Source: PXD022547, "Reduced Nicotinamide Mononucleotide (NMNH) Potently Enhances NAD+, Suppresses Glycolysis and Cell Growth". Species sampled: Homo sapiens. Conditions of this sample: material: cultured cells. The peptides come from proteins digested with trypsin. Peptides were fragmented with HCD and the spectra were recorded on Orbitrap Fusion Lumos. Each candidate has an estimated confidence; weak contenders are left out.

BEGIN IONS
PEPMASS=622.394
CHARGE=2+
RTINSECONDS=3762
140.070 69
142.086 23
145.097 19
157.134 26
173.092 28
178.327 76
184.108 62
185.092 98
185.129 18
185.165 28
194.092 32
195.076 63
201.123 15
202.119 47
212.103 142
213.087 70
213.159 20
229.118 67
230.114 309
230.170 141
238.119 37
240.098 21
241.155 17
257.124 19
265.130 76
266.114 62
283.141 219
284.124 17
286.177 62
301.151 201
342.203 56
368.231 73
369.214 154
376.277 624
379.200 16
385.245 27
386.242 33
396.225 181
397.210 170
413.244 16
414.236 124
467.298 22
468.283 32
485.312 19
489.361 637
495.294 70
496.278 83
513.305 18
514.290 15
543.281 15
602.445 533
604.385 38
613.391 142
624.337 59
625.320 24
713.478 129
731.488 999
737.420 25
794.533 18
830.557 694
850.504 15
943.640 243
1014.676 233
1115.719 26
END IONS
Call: QTALVELLK[TMT6plex], probability 99%
Modifications: a TMT 6/10/11-plex tag on K9
Molecular formula: C54[13C]4H103N12[15N]O16
Theoretical neutral mass: 1242.7750 Da
Share of listed intensity explained: 86%
Bond coverage: 8 of 8
Annotated peaks:
- 376.277: y1
- 489.361: y2
- 602.445: y3
- 731.488: y4
- 830.557: y5
- 943.640: y6
- 1014.676: y7
- 1115.719: y8
- 230.114: b2
- 301.151: b3
- 414.236: b4
- 513.305: b5
- 713.478: y4-H2O
- 212.103: b2-H2O
- 213.087: b2-NH3
- 283.141: b3-H2O
- 284.124: b3-NH3
- 396.225: b4-H2O
- 397.210: b4-NH3
- 495.294: b5-H2O
- 496.278: b5-NH3
- 624.337: b6-H2O
- 625.320: b6-NH3
- 737.420: b7-H2O
- 850.504: b8-H2O
- 202.119: a2
- 386.242: a4
- 485.312: a5
- 613.391: precursor-H2O 2+
- 145.097: TA-CO internal
- 157.134: AL-CO internal
- 173.092: TA internal
- 185.129: AL internal
- 185.165: LV-CO internal
- 201.123: VE-CO internal
- 213.159: LV internal
- 229.118: VE internal
- 286.177: TAL internal
- 342.203: LVE internal
- 385.245: TALV internal
- 230.170: whole tag